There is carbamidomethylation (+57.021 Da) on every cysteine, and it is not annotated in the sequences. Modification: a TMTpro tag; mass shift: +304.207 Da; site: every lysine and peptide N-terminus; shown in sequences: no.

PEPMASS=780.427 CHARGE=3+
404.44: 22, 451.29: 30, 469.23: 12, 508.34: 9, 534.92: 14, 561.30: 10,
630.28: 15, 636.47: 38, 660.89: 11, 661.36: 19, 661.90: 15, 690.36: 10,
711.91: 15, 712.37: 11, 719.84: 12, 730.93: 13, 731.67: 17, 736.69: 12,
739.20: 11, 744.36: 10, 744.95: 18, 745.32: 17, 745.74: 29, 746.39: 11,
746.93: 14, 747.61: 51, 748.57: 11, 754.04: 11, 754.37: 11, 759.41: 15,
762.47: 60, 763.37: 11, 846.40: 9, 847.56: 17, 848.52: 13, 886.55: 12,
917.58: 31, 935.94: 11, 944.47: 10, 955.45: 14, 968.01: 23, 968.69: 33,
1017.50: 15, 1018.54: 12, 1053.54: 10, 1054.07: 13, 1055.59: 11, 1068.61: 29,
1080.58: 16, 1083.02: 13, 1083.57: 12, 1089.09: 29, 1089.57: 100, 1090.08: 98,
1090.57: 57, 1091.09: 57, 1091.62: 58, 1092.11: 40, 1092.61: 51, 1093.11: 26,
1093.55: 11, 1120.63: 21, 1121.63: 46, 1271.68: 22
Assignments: 630.28 [b(8)^2], 661.36 [a(3)], 690.36 [y(5)], 711.91 [b(9)^2], 747.61 [b(10)^2 or y(6)], 846.40 [y(7)], 917.58 [y(8)], 1080.58 [y(9)], 1083.02 [b(16)^2]
Shortlist:
  RIDELISQYAVGWTLDR [0.90]
Theoretical neutral mass: 2338.2606 Da
Intensity explained: 12%
From protein: Transcription antitermination protein NusB (nusB, A0A291Q3I6)
Protein positions: 62-78
Organism: Streptomyces formicae
Measured neutral mass: 2338.259 Da
Residues the ladder does not order: R1-Q8, V11-G12, W13-D16

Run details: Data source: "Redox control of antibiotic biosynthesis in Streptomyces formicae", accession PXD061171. The specimen is from Streptomyces formicae. Sample conditions: material: whole-cell biomass; medium: SFM agar; time: 5 days growth. Digestion was done with trypsin. The instrument in this experiment was Orbitrap Eclipse; ions were fragmented by CID. MS2 resolution: low (0.5 m/z tolerance).